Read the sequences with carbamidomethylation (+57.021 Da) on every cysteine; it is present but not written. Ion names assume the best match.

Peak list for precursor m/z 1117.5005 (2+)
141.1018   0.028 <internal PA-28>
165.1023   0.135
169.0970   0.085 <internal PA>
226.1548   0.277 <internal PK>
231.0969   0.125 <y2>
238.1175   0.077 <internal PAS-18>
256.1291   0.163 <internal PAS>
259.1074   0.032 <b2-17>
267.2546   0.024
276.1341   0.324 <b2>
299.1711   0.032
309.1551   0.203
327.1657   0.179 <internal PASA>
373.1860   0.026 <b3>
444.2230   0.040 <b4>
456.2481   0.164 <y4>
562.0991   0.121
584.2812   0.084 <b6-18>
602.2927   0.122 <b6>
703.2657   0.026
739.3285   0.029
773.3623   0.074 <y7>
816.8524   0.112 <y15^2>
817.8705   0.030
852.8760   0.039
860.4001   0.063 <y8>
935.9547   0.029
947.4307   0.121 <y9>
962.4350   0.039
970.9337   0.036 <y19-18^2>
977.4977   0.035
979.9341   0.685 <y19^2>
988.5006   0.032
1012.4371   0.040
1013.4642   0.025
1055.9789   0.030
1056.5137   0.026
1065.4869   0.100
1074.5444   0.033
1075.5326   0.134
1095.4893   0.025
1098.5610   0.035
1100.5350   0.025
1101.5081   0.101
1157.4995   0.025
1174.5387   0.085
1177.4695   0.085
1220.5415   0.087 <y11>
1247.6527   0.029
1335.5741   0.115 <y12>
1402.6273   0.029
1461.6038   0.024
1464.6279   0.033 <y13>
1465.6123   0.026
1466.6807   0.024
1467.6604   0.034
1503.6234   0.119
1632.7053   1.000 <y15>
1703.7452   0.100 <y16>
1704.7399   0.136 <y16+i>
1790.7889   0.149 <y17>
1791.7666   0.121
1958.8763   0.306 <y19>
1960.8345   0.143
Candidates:
#1 FQPASAPAEDCISSSTEPKPD - 99%
Mass error: +0.9 ppm
Backbone bonds with an ion: 13 of 20
Protein: Cytoskeleton-associated protein 5 (CKAP5, Q14008)
Species: Homo sapiens
Residues the ladder does not order: F1-Q2, P7-A8, C11-I12, S15-E17, P18-K19, P20-D21

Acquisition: The biological material was derived from Homo sapiens. Experimental condition: strain: NB4; material: cells; medium: RPMI-1640; method: label-free nanoLC-MS/MS, Q Exactive, Top10 HCD. Fragmentation was carried out by HCD.